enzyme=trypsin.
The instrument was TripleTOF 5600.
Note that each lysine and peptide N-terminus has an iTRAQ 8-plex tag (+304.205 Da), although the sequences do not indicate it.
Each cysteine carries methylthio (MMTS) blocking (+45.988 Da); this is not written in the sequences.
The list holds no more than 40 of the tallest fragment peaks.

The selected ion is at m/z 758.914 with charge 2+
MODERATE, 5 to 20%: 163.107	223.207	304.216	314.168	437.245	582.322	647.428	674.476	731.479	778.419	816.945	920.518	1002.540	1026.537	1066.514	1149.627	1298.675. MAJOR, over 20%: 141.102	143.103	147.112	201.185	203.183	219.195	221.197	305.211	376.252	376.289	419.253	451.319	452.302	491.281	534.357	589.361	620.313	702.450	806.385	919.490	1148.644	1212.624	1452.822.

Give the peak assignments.
451.319 [y1+ +K], 376.252 [b1+ +A], 491.281 [b2+ +D], 620.313 [b3+ +E], 806.385 [b4+ +W], 919.490 [b5+ +L], 1066.514 [b6+ +M[Oxidation]], 534.357 [y2-CH4SO+], 305.211 [tag ion]

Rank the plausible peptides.
ADEWLM[Oxidation]K, 99%

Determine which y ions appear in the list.
y1.

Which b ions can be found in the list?
b1, b2, b3, b4, b5 and b6.